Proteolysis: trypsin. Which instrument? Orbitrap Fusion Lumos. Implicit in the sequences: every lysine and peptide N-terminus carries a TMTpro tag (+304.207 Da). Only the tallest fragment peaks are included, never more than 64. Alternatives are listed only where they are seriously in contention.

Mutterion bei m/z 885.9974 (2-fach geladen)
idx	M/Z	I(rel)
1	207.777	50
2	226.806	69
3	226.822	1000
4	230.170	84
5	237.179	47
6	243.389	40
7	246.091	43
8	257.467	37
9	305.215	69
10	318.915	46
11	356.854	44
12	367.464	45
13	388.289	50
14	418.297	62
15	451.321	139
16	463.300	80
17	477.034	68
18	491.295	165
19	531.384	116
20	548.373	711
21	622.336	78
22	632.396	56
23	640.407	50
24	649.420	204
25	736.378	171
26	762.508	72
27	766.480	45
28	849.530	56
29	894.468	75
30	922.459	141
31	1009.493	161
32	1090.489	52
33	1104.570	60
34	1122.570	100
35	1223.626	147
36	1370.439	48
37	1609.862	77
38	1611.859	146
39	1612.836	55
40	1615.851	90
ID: WMNWSLTPK (secure, 99%)
PTMs: only the fixed ones; Precursor mass error: +1.0 ppm; Explained intensity: 52%; Bonds covered: 8 of 8; Measured neutral mass: 1769.980 Da
Annotation: 246.09 [internal MN]; 305.22 [cleaved tag]; 451.32 [y1]; 463.30 [a1]; 491.30 [b1]; 548.37 [y2]; 622.34 [b2]; 632.40 [y3-17]; 649.42 [y3]; 736.38 [b3]; 762.51 [y4]; 849.53 [y5]; 894.47 [a4]; 922.46 [b4]; 1009.49 [b5]; 1104.57 [b6-18]; 1122.57 [b6]; 1223.63 [b7]